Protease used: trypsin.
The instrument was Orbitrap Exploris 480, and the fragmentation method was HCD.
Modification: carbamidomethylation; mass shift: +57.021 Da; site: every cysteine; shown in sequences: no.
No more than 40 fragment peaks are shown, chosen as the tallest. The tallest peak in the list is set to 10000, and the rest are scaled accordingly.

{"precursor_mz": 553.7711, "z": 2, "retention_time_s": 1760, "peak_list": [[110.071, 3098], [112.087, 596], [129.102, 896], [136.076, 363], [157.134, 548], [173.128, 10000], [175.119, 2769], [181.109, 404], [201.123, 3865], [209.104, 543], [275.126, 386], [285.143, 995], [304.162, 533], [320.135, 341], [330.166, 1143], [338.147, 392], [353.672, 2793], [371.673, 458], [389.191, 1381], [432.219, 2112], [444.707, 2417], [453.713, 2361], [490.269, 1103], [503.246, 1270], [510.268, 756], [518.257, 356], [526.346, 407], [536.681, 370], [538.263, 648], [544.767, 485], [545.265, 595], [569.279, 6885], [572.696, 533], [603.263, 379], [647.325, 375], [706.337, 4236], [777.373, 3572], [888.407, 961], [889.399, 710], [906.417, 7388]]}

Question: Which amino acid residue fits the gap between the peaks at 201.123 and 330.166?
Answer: gap=129.043; residue=glutamate (E); residue mass=129.043

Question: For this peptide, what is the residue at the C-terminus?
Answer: Arginine (R)

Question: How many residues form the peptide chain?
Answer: The peptide has 9 residues.

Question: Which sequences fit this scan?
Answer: TVEAHHQER (high)

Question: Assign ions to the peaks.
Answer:
m/z 173.128: a2
m/z 906.417: y7
m/z 569.279: y4
m/z 706.337: y5
m/z 201.123: b2
m/z 777.373: y6
m/z 110.071: Imm-H
m/z 353.672: y5++
m/z 175.119: y1
m/z 444.707: y7-H2O++
m/z 453.713: y7++
m/z 432.219: y3
m/z 389.191: y6++
m/z 503.246: y8++
m/z 330.166: b3
m/z 285.143: y4++
m/z 888.407: y7-H2O
m/z 510.268: a5
m/z 889.399: y7-NH3
m/z 538.263: b5
m/z 112.087: Imm-R-NH3
m/z 545.265: p-H2O++ isotope
m/z 209.104: int AH
m/z 304.162: y2
m/z 544.767: p-H2O++
m/z 181.109: int AH-CO
m/z 338.147: int EAH
m/z 275.126: int HH
m/z 320.135: int EAH-H2O

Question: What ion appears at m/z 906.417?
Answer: m/z 906.417 is labelled y7, which refers to the last 7 residues (EAHHQER), charge 1+.

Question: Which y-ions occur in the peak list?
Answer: y1, y2, y3, y4, y5, y6, y7 and y8.

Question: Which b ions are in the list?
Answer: b2, b3 and b5.

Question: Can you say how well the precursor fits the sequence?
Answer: Theoretical m/z = 553.7705, thus error = +1.1 ppm.